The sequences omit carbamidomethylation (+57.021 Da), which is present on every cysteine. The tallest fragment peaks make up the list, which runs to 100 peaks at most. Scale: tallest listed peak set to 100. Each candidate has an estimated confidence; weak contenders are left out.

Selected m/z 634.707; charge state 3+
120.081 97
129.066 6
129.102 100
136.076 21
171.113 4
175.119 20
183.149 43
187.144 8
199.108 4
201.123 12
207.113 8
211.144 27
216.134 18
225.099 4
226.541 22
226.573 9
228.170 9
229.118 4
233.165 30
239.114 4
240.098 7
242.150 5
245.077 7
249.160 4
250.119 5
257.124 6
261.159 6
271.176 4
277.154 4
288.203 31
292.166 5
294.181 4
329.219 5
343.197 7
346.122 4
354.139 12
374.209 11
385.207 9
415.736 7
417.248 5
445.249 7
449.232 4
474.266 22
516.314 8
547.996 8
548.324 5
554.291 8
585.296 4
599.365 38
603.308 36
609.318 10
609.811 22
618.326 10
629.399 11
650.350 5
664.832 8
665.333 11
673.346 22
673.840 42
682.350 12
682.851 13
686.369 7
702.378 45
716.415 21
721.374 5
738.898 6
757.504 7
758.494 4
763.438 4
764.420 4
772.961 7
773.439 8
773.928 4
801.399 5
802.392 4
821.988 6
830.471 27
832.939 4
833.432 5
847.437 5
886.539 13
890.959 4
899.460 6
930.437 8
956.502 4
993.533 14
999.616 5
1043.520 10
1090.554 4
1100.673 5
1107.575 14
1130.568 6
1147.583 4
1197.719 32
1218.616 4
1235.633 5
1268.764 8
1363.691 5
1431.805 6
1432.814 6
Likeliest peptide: IFPLYAPTIEKIEVLR (99%)
PTMs: none; Theoretical neutral mass: 1901.1026 Da; Matched intensity: 31%; Source protein: Large ribosomal subunit protein bL19 (rplS, H9UBZ5); Taxon: Fervidobacterium pennivorans
Peak annotations:
175.119	y1
288.203	y2
516.314	y4
629.399	y5
757.504	y6
886.539	y7
999.616	y8
1100.673	y9
1197.719	y10
599.365	y10++
1268.764	y11
1431.805	y12
716.415	y12++
772.961	y13++
261.159	b2
271.176	y2-NH3
233.165	a2
374.209	internal PLY
120.081	imm(F)
136.076	imm(Y)
1432.814	y12 iso1

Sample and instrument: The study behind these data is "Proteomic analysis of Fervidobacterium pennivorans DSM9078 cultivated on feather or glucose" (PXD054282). The analysed material came from Fervidobacterium pennivorans DSM 9078. Conditions of this sample: strain: DSM 9078; genome: CP003260. Digested with trypsin. The spectra were recorded on Orbitrap Exploris 480.